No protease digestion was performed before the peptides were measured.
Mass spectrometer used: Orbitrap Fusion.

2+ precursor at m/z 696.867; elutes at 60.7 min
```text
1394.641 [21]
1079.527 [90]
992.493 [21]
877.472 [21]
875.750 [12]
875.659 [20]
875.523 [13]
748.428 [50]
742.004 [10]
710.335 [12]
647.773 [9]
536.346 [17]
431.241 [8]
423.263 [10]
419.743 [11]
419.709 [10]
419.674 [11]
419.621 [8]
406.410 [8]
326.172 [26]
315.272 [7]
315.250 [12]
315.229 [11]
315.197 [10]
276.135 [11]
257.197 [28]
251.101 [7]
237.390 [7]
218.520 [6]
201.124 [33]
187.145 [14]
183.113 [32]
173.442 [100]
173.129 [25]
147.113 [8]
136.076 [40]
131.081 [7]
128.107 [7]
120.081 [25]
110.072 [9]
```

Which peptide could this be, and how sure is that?
VTISDEPDILYK, 99%

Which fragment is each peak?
{"y9": 1079.527, "y6": 748.428, "imm Y": 136.076, "b2": 201.124, "b2-H2O": 183.113, "int PDI": 326.172, "a2": 173.129, "y7": 877.472, "y8": 992.493, "y4": 536.346, "y3": 423.263, "y1": 147.113}

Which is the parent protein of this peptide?
Small ribosomal subunit protein uS10m (MRPS10, P82664), residues 63 to 74.